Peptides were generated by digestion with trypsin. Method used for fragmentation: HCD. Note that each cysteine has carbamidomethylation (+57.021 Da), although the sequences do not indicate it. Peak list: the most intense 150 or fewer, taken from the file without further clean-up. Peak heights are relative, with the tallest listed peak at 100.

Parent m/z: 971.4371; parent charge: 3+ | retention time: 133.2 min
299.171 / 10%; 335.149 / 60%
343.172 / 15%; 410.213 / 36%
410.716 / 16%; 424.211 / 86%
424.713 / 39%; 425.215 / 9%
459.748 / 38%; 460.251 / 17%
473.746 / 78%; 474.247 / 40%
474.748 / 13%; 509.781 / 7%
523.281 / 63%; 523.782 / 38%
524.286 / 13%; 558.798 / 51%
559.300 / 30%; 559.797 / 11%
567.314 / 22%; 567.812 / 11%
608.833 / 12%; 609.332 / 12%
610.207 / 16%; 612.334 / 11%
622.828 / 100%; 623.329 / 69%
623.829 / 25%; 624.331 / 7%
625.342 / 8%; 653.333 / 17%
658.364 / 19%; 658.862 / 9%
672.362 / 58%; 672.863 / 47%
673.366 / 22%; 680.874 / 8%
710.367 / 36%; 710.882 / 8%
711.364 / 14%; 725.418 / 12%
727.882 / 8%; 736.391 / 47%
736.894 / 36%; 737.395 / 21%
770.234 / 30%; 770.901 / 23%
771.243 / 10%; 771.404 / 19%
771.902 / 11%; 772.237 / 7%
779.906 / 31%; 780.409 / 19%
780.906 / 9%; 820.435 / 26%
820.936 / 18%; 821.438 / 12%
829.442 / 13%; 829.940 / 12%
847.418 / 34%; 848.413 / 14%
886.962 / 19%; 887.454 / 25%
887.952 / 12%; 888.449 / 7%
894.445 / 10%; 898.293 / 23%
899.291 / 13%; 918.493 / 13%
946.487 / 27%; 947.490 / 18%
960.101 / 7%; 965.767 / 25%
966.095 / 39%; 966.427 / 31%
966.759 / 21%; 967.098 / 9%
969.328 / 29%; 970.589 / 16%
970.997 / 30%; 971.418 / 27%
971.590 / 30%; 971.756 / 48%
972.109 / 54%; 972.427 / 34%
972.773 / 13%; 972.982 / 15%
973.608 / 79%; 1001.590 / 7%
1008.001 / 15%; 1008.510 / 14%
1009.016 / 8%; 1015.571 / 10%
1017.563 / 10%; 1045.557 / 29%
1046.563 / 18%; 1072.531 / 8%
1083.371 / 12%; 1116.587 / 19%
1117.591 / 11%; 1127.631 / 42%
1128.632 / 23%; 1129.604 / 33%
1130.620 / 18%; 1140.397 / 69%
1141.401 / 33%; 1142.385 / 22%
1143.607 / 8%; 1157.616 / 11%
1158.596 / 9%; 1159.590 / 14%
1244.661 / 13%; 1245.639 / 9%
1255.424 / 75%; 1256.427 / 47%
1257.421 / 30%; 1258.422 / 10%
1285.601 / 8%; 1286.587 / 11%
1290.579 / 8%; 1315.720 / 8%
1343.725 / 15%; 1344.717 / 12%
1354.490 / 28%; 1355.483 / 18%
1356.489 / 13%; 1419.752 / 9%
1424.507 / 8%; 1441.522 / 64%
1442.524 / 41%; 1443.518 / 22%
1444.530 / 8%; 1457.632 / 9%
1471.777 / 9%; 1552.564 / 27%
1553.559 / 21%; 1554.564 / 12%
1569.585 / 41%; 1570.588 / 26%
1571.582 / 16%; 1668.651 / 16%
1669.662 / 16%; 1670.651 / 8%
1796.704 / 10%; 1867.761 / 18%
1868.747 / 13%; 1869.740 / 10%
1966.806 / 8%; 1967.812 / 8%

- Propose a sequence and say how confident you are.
  #1 GREPGGVGHVVAQVQSVDGNAQCCDCR: very high, 99%

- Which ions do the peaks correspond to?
  * 335.15 = y2+
* 610.21 = y4+
* 770.23 = y5+
* 898.29 = y6+
* 969.33 = y7+
* 1083.37 = y8+
* 1140.40 = y9+
* 1255.42 = y10+
* 1354.49 = y11+
* 1441.52 = y12+
* 1569.59 = y13+
* 1668.65 = y14+
* 1796.70 = y15+
* 1867.76 = y16+
* 1966.81 = y17+
* 343.17 = b3+
* 653.33 = b7+
* 847.42 = b9+
* 424.21 = b9++
* 946.49 = b10+
* 473.75 = b10++
* 1045.56 = b11+
* 523.28 = b11++
* 1116.59 = b12+
* 558.80 = b12++
* 1244.66 = b13+
* 622.83 = b13++
* 1343.73 = b14+
* 672.36 = b14++
* 1471.78 = b15+
* 736.39 = b15++
* 779.91 = b16++
* 829.44 = b17++
* 886.96 = b18++
* 1008.00 = b21++
* 1424.51 = y12-NH3+
* 1552.56 = y13-NH3+
* 727.88 = b15-NH3++
* 770.90 = b16-H2O++
* 820.44 = b17-H2O++
* 625.34 = a7+
* 918.49 = a10+
* 1017.56 = a11+
* 1315.72 = a14+
* 965.77 = precursor-NH3+++
* 299.17 = VAQ internal
* 424.71 = b9++ M+1
* 425.22 = b9++ M+2
* 474.25 = b10++ M+1
* 474.75 = b10++ M+2
* 523.78 = b11++ M+1
* 524.29 = b11++ M+2
* 559.30 = b12++ M+1
* 559.80 = b12++ M+2
* 623.33 = b13++ M+1
* 623.83 = b13++ M+2
* 624.33 = b13++ M+3
* 672.86 = b14++ M+1
* 673.37 = b14++ M+2
* 736.89 = b15++ M+1
* 737.40 = b15++ M+2
* 771.24 = y5+ M+1
* 771.40 = b16-H2O++ M+1
* 771.90 = b16-H2O++ M+2
* 780.41 = b16++ M+1
* 780.91 = b16++ M+2
* 820.94 = b17-H2O++ M+1
* 821.44 = b17-H2O++ M+2
* 829.94 = b17++ M+1
* 899.29 = y6+ M+1
* 947.49 = b10+ M+1
* 966.10 = precursor-NH3+++ M+1
* 966.43 = precursor-NH3+++ M+2
* 966.76 = precursor-NH3+++ M+3
* 1008.51 = b21++ M+1
* 1009.02 = b21++ M+2
* 1046.56 = b11+ M+1
* 1117.59 = b12+ M+1
* 1141.40 = y9+ M+1
* 1256.43 = y10+ M+1
* 1257.42 = y10+ M+2
* 1258.42 = y10+ M+3
* 1344.72 = b14+ M+1
* 1355.48 = y11+ M+1
* 1356.49 = y11+ M+2
* 1442.52 = y12+ M+1
* 1443.52 = y12+ M+2
* 1444.53 = y12+ M+3
* 1553.56 = y13-NH3+ M+1
* 1554.56 = y13-NH3+ M+2
* 1570.59 = y13+ M+1
* 1571.58 = y13+ M+2
* 1669.66 = y14+ M+1
* 1967.81 = y17+ M+1

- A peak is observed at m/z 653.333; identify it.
  m/z 653.333, ion b7+, the first 7 residues (GREPGGV), charge 1+.